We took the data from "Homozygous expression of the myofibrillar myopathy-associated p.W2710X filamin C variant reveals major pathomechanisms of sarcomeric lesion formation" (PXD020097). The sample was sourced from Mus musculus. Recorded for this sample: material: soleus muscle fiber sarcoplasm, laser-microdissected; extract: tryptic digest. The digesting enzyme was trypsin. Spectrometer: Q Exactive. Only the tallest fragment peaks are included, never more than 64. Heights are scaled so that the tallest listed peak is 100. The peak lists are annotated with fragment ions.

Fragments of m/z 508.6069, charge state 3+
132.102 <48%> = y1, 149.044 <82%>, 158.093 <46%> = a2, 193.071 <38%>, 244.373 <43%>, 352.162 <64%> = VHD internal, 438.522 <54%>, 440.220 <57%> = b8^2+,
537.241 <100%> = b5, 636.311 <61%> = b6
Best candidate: [+57.0215]-GAVHDVKDVLDSVL, very weak or GAVH[+57.0215]DVKDVLDSVL, very weak